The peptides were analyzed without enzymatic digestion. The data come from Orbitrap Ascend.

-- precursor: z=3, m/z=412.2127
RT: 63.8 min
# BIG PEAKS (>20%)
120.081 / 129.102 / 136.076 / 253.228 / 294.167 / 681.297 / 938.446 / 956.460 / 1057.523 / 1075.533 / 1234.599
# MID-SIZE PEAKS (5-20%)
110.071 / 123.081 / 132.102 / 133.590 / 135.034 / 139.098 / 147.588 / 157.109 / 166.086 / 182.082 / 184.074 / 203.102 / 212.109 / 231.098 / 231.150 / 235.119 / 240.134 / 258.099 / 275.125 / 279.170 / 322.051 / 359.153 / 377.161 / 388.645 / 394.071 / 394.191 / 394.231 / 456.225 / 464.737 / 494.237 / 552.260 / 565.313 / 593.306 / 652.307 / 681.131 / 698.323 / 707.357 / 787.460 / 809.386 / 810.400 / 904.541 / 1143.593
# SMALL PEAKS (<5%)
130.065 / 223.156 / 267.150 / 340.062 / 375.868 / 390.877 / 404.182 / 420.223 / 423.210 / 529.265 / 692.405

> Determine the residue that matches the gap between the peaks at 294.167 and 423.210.
Taking the difference yields 129.043, in agreement with glutamate (E), residue mass 129.043.

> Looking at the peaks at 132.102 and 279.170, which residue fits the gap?
Delta = 147.068; match: phenylalanine (F) (residue mass 147.068).

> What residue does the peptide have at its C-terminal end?
It is leucine or isoleucine (L/I).

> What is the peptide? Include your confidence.
RHEEEKFFL (99%)

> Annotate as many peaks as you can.
132.102: y1+, 279.170: y2+, 294.167: b2+, 147.588: b2++, 423.210: b3+, 212.109: b3++, 681.297: b5+, 809.386: b6+, 956.460: b7+, 203.102: b3-H2O++, 938.446: b7-H2O+, 110.071: Imm-H, 120.081: Imm-F

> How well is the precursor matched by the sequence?
Theoretical m/z 412.2120; mass error +1.7 ppm.

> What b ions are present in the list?
b2, b3, b5, b6 and b7.